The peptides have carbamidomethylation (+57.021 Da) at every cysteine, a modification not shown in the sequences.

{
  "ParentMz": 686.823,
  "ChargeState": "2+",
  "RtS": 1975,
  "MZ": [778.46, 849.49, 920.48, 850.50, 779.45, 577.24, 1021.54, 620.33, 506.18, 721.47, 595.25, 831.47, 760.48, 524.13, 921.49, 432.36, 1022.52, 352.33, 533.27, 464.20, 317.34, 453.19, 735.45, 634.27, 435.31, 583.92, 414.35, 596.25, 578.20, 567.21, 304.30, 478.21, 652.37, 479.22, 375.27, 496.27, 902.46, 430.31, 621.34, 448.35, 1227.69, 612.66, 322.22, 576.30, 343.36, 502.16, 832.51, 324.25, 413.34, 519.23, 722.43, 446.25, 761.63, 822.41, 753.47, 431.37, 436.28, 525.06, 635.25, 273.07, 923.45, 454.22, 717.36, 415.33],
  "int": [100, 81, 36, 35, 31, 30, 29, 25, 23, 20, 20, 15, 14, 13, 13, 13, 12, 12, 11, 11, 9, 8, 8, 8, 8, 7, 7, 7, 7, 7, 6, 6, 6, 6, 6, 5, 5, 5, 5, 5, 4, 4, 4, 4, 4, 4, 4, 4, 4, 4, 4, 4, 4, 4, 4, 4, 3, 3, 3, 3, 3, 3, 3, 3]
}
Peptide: MGYTAAGTSTN[Deamidated]GIK
Est. probability: 95%
Calculated monoisotopic mass: 1371.6340 Da | Cleavages seen: 9 of 13 | Neutral mass: 1371.631 Da | Residues whose order the peaks leave open: M1-Y3, G12-K14
Labelled peaks: 317.34 (y3), 324.25 (a3), 352.33 (y7-H2O^2 or b3), 414.35 (y4-H2O), 432.36 (y4), 435.31 (b4-H2O), 453.19 (b4), 454.22 (b4 isotope), 496.27 (a5), 506.18 (b5-H2O), 524.13 (b5), 525.06 (b5 isotope), 533.27 (y5), 567.21 (a6), 577.24 (b6-H2O), 595.25 (b6), 596.25 (b6 isotope), 620.33 (y6), 634.27 (b7-H2O), 635.25 (b7-H2O isotope), 652.37 (b7), 721.47 (y7), 722.43 (y7 isotope), 735.45 (b8-H2O), 753.47 (b8), 760.48 (y8-H2O), 761.63 (y8-H2O isotope), 778.46 (y8), 779.45 (y8 isotope), 822.41 (b9-H2O), 831.47 (y9-H2O), 849.49 (y9), 850.50 (y9 isotope), 902.46 (y10-H2O), 920.48 (y10), 921.49 (y10 isotope), 923.45 (b10-H2O), 1021.54 (y11), 1022.52 (y11 isotope)

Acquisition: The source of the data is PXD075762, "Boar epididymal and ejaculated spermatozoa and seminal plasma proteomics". The sample is from Sus scrofa domesticus. Cleavage enzyme: trypsin. The measurements used LTQ Orbitrap Velos as the mass spectrometer and CID for fragmentation. Fragments were measured at unit resolution, so match them within 0.5 m/z.